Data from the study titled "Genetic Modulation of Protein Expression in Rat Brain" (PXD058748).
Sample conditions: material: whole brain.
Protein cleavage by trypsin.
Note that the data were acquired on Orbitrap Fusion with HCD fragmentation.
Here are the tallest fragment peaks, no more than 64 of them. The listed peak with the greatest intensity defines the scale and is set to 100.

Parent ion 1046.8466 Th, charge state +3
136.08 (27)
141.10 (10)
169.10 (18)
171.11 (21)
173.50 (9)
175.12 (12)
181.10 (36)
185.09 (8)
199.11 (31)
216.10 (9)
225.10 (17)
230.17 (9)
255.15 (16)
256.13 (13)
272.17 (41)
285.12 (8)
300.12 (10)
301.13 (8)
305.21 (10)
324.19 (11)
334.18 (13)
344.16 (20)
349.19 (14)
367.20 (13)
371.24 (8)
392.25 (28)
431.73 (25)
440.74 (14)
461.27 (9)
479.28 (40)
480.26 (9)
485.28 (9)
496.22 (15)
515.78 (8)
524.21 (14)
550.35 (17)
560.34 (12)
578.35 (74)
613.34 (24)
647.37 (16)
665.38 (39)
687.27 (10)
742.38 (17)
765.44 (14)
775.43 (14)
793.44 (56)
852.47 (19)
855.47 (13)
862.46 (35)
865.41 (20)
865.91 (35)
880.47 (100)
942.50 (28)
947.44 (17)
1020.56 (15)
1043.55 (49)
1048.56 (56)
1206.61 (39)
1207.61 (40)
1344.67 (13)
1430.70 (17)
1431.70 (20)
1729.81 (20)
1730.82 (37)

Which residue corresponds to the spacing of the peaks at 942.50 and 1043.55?
Gap: 101.05 | Match: threonine (T) | Residue mass: 101.05

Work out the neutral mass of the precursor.
By the relation M = (m/z − 1.00728) × 3, M is 3137.518 Da.

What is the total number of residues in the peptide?
It contains 26 residues.

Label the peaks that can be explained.
y1+ (175.12) | y2+ (272.17) | y3+ (371.24) | y4+ (485.28) | y5+ (613.34) | y6+ (742.38) | y7+ (855.47) | y8+ (942.50) | y9+ (1043.55) | y10+ (1206.61) | y12+ (1430.70) | y15+ (1729.81) | y15++ (865.41) | b1+ (392.25) | b2+ (479.28) | b3+ (578.35) | b4+ (665.38) | b5+ (793.44) | b6+ (880.47) | b8+ (1048.56) | y2-NH3+ (255.15) | b2-H2O+ (461.27) | b3-H2O+ (560.34) | b4-H2O+ (647.37) | b5-H2O+ (775.43) | b6-H2O+ (862.46) | a3+ (550.35) | a5+ (765.44) | a6+ (852.47) | a8+ (1020.56) | internal PA-CO (141.10) | internal PA (169.10) | internal PT-CO (171.11) | internal PT-H2O (181.10) | internal SP (185.09) | internal PT (199.11) | internal SQ (216.10) | internal SH (225.10) | internal SPA (256.13) | internal PSD (300.12) | internal HY (301.13) | internal PAPT (367.20) | internal PSDSH (524.21) | internal PSDSHY (687.27) | imm(Y) (136.08) | intact tag (305.21) | y15++ M+1 (865.91) | y10+ M+1 (1207.61) | y12+ M+1 (1431.70) | y15+ M+1 (1730.82)

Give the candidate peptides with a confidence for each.
(tmtpro)-SSVSQSPAPTYPSDSHYTSLEQNVPR
Match confidence: 0.99

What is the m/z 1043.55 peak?
The m/z 1043.55 peak is y9+, meaning the last 9 residues (TSLEQNVPR), charge 1+.